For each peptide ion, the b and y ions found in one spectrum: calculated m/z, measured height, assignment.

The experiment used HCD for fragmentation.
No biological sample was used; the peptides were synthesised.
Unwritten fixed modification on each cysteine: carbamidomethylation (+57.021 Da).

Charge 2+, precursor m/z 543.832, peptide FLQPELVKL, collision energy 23
<pre>
132.10(2.00) [y1+]
260.20(25.00) [y2+]
261.16(37.99) [b2+]
359.27(4.00) [y3+]
389.22(41.99) [b3+]
413.76(16.00) [y7++]
470.30(4.00) [y8++]
472.35(2.00) [y4+]
601.39(2.00) [y5+]
698.44(100.00) [y6+]
728.40(2.00) [b6+]
826.50(36.01) [y7+]
939.59(3.00) [y8+]
</pre>

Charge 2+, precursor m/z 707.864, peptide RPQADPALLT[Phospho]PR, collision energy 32
<pre>
175.12(6.00) [y1+]
254.16(4.00) [b2+]
272.17(100.00) [y2+]
453.19(1.00) [y3+]
568.28(60.01) [b5+]
736.37(3.00) [b7+]
847.44(8.00) [y7+]
849.46(6.00) [b8+]
962.54(6.00) [b9+]
</pre>

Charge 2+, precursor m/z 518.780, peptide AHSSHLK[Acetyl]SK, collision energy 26
<pre>
147.11(33.01) [y1+]
209.10(81.98) [b2+]
234.14(12.00) [y2+]
296.14(10.00) [b3+]
404.25(15.00) [y3+]
414.73(4.00) [y7++]
445.73(3.00) [b8++]
483.26(38.99) [y8++]
517.33(10.00) [y4+]
633.31(4.00) [b6+]
654.39(5.00) [y5+]
741.43(22.00) [y6+]
803.42(14.00) [b7+]
828.46(100.00) [y7+]
890.45(15.00) [b8+]
</pre>

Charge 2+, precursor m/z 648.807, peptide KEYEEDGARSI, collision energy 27
<pre>
219.13(3.00) [y2+]
258.14(14.00) [b2+]
375.24(4.00) [y3+]
421.21(12.00) [b3+]
446.27(3.00) [y4+]
503.29(54.00) [y5+]
520.24(3.00) [y9++]
539.74(18.01) [b9++]
550.25(12.00) [b4+]
583.26(10.00) [b10++]
584.76(2.00) [y10++]
618.32(26.00) [y6+]
679.29(10.00) [b5+]
747.36(36.01) [y7+]
794.32(28.00) [b6+]
876.41(30.00) [y8+]
922.38(3.00) [b8+]
1039.47(100.00) [y9+]
1168.51(74.02) [y10+]
</pre>

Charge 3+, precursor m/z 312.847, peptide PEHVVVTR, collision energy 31
<pre>
175.12(74.02) [y1+]
182.58(7.00) [b3++]
227.10(4.00) [b2+]
232.12(2.00) [b4++]
276.17(37.99) [y2+]
355.72(7.00) [y6++]
364.16(85.99) [b3+]
375.24(100.00) [y3+]
463.23(18.99) [b4+]
474.30(52.00) [y4+]
573.37(26.00) [y5+]
</pre>

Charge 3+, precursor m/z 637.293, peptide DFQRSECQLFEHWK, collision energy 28
<pre>
147.11(10.00) [y1+]
263.10(17.00) [b2+]
333.19(31.01) [y2+]
373.68(14.00) [y5++]
382.17(10.00) [b6++]
391.16(3.00) [b3+]
430.23(10.00) [y6++]
462.19(16.00) [b7++]
470.25(26.00) [y3+]
494.26(2.00) [y7++]
526.22(21.00) [b8++]
547.26(7.00) [b4+]
574.27(12.00) [y8++]
582.76(14.00) [b9++]
599.29(42.99) [y4+]
634.29(8.00) [b5+]
656.29(2.00) [b10++]
682.31(3.00) [y10++]
720.81(1.00) [b11++]
746.36(100.00) [y5+]
760.36(14.00) [y11++]
763.34(41.99) [b6+]
789.34(22.00) [b12++]
824.39(36.01) [y12++]
859.45(46.00) [y6+]
882.38(5.00) [b13++]
923.37(21.00) [b7+]
987.50(11.00) [y7+]
1051.43(35.01) [b8+]
1147.54(5.00) [y8+]
1164.51(10.00) [b9+]
1311.58(1.00) [b10+]
1440.62(6.00) [b11+]
</pre>

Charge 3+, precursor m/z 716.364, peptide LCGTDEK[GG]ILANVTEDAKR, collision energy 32
<pre>
175.12(23.00) [y1+]
274.12(23.00) [b2+]
303.21(4.00) [y2+]
331.14(4.00) [b3+]
360.19(4.00) [y6++]
374.25(18.99) [y3+]
409.72(4.00) [y7++]
459.70(3.00) [b7++]
466.74(4.00) [y8++]
489.28(15.00) [y4+]
502.26(15.00) [y9++]
516.24(3.00) [b8++]
547.22(4.00) [b5+]
558.80(8.00) [y10++]
608.31(2.00) [b10++]
618.32(22.00) [y5+]
676.26(4.00) [b6+]
719.37(100.00) [y6+]
736.41(7.00) [y12++]
800.94(5.00) [y13++]
818.44(27.00) [y7+]
858.45(6.00) [y14++]
908.97(4.00) [y15++]
918.40(20.00) [b7+]
932.48(49.00) [y8+]
937.48(18.01) [y16++]
1003.52(64.01) [y9+]
1017.50(10.00) [y17++]
1031.48(11.00) [b8+]
1116.60(42.99) [y10+]
1229.68(18.99) [y11+]
</pre>

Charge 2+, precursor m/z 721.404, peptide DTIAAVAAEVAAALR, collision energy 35
<pre>
175.12(27.00) [y1+]
217.08(32.01) [b2+]
288.20(10.00) [y2+]
330.17(50.00) [b3+]
359.24(17.00) [y3+]
401.20(62.01) [b4+]
430.28(28.00) [y4+]
472.24(47.00) [b5+]
501.31(25.00) [y5+]
571.31(12.00) [b6+]
600.38(24.00) [y6+]
642.35(5.00) [b7+]
713.38(2.00) [b8+]
729.43(27.00) [y7+]
800.46(56.01) [y8+]
842.43(2.00) [b9+]
871.50(100.00) [y9+]
970.57(54.00) [y10+]
1041.61(43.99) [y11+]
1112.64(34.01) [y12+]
1225.73(2.00) [y13+]
</pre>

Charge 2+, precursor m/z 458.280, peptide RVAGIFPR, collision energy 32
<pre>
175.12(35.01) [y1+]
256.18(4.00) [b2+]
272.17(16.00) [y2+]
384.24(8.00) [b4+]
419.24(6.00) [y3+]
497.32(48.00) [b5+]
532.32(3.00) [y4+]
589.35(18.01) [y5+]
644.39(100.00) [b6+]
660.38(70.02) [y6+]
741.44(14.00) [b7+]
759.45(75.00) [y7+]
</pre>

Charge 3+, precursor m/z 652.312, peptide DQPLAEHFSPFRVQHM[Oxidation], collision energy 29
<pre>
166.05(15.00) [y1+]
244.09(37.99) [b2+]
303.11(7.00) [y2+]
341.15(2.00) [b3+]
454.23(2.00) [b4+]
465.73(1.00) [y7++]
509.25(2.00) [y8++]
530.24(1.00) [y4+]
582.78(3.00) [y9++]
651.31(9.00) [y10++]
715.84(7.00) [y11++]
751.35(21.00) [y12++]
807.90(10.00) [y13++]
826.91(2.00) [b14++]
856.42(100.00) [y14++]
895.44(2.00) [b15++]
930.46(6.00) [y7+]
1017.49(6.00) [y8+]
1164.56(2.00) [y9+]
</pre>

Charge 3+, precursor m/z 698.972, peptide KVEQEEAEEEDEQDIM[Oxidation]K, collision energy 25
<pre>
147.11(38.99) [y1+]
228.17(8.00) [b2+]
294.15(56.01) [y2+]
307.66(2.00) [b5++]
325.66(4.00) [y5++]
357.21(18.99) [b3+]
372.18(12.00) [b6++]
390.18(5.00) [y6++]
407.23(22.00) [y3+]
407.70(12.00) [b7++]
447.70(14.00) [y7++]
472.22(17.00) [b8++]
485.27(14.00) [b4+]
512.22(9.00) [y8++]
522.26(64.01) [y4+]
536.74(21.00) [b9++]
576.74(9.00) [y9++]
601.26(12.00) [b10++]
614.31(30.00) [b5+]
641.26(5.00) [y10++]
650.32(54.98) [y5+]
658.78(16.00) [b11++]
676.78(3.00) [y11++]
723.30(8.00) [b12++]
741.30(1.00) [y12++]
743.36(70.02) [b6+]
779.36(46.00) [y6+]
787.33(2.00) [b13++]
814.39(85.99) [b7+]
844.84(14.00) [b14++]
869.85(1.00) [y14++]
894.39(89.99) [y7+]
901.38(4.00) [b15++]
943.44(100.00) [b8+]
974.90(4.00) [b16++]
1023.43(50.00) [y8+]
1072.48(54.98) [b9+]
1152.47(25.00) [y9+]
1201.52(17.00) [b10+]
1281.52(6.00) [y10+]
1316.55(11.00) [b11+]
1352.55(2.00) [y11+]
1445.59(6.00) [b12+]
1688.68(1.00) [b14+]
</pre>

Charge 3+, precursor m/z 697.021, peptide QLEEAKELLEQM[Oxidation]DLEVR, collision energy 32
<pre>
175.12(48.00) [y1+]
242.15(25.00) [b2+]
274.19(100.00) [y2+]
371.19(11.00) [b3+]
389.69(9.00) [y6++]
403.23(54.00) [y3+]
453.72(12.00) [y7++]
500.24(3.00) [b4+]
516.31(60.99) [y4+]
518.24(4.00) [y8++]
574.78(4.00) [y9++]
592.31(3.00) [b10++]
631.34(77.00) [y5+]
699.37(1.00) [b6+]
759.90(10.00) [y12++]
778.38(54.00) [y6+]
795.41(18.99) [y13++]
828.41(6.00) [b7+]
859.94(7.00) [y14++]
906.43(40.99) [y7+]
908.44(3.00) [b15++]
924.46(50.98) [y15++]
941.49(6.00) [b8+]
981.00(3.00) [y16++]
1035.48(33.01) [y8+]
1054.58(2.00) [b9+]
1148.56(15.00) [y9+]
1183.62(2.00) [b10+]
1261.65(7.00) [y10+]
1390.69(6.00) [y11+]
</pre>

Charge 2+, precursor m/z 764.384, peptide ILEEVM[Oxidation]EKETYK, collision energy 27
<pre>
147.11(35.01) [y1+]
227.18(48.00) [b2+]
310.18(18.99) [y2+]
356.22(15.00) [b3+]
411.22(16.00) [y3+]
485.26(24.00) [b4+]
494.75(9.00) [b8++]
522.26(14.00) [y8++]
540.27(20.00) [y4+]
584.33(9.00) [b5+]
586.78(24.00) [y9++]
651.30(100.00) [y10++]
668.36(16.00) [y5+]
707.84(79.98) [y11++]
797.40(16.00) [y6+]
860.41(10.00) [b7+]
944.44(40.99) [y7+]
1043.51(36.01) [y8+]
1172.55(40.99) [y9+]
1218.59(18.99) [b10+]
1301.59(75.00) [y10+]
</pre>

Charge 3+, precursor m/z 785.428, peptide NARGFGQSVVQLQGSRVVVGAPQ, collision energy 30
<pre>
147.08(14.00) [y1+]
244.13(100.00) [y2+]
315.17(3.00) [y3+]
372.19(3.00) [y4+]
409.70(1.00) [b8++]
459.23(2.00) [b9++]
471.26(2.00) [y5+]
818.39(2.00) [b8+]
843.45(3.00) [b16++]
892.98(3.00) [b17++]
917.46(3.00) [b9+]
942.51(10.00) [b18++]
969.55(3.00) [y10+]
978.54(9.00) [y19++]
992.05(15.00) [b19++]
1007.05(1.00) [y20++]
1016.53(2.00) [b10+]
1020.56(9.00) [b20++]
1056.08(48.00) [b21++]
1097.61(2.00) [y11+]
1144.59(1.00) [b11+]
1210.69(1.00) [y12+]
</pre>